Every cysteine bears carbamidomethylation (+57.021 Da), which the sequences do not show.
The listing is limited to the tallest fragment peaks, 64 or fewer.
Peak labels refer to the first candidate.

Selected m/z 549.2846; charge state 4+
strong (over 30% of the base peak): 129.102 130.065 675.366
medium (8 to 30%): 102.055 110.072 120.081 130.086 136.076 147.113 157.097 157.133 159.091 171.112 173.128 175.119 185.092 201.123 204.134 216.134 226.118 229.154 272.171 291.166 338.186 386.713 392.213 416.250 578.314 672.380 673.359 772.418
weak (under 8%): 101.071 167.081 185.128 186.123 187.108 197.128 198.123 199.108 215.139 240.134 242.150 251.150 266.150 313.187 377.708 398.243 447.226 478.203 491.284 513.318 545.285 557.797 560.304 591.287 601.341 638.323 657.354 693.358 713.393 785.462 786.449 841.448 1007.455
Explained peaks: 147.113 -> y1 +K, 204.134 -> y2 +G, 291.166 -> y3 +S, 392.213 -> y4 +T, 491.284 -> y5 +V, 578.314 -> y6 +S, 675.366 -> y7 +P, 338.186 -> y7 2+, 772.418 -> y8 +P, 386.713 -> y8 2+, 201.123 -> b2 +IS, 416.250 -> b4 +KS, 447.226 -> b9 2+, 129.102 -> y1-H2O, 130.086 -> y1-NH3, 186.123 -> y2-H2O, 187.108 -> y2-NH3, 560.304 -> y6-H2O, 657.354 -> y7-H2O, 377.708 -> y8-H2O 2+, 398.243 -> b4-H2O, 545.285 -> b11-H2O 2+, 638.323 -> b12-H2O 2+, 173.128 -> a2, 157.097 -> internal SP-CO, 167.081 -> internal SP-H2O, 185.092 -> internal SP, 197.128 -> internal LT-H2O, 198.123 -> internal SK-H2O, 215.139 -> internal LT, 216.134 -> internal SK, 251.150 -> internal HL, 313.187 -> internal KSP, 478.203 -> internal PDGAH, 591.287 -> internal PDGAHL, 102.055 -> immonium E, 110.072 -> immonium H, 159.091 -> immonium W
Candidate sequences:
1. ISKSPDGAHLTWEPPSVTSGK (99%)
Chemical formula: C97H152N26O32 | Calculated monoisotopic mass: 2193.1066 Da | Error: +1.2 ppm | Bonds covered: 11 of 20 | Measured neutral mass: 2193.109 Da | Residues the ladder does not order: I1-S2, K3-S4, P5-H9, L10-E13

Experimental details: Biological source: Homo sapiens. Recorded for this sample: material: peripheral blood mononuclear cells; treatment: inflammatory stimulation; extract: nuclear proteins; method: Q Exactive LC-MS/MS. The sample was digested using trypsin. Fragmentation used: HCD.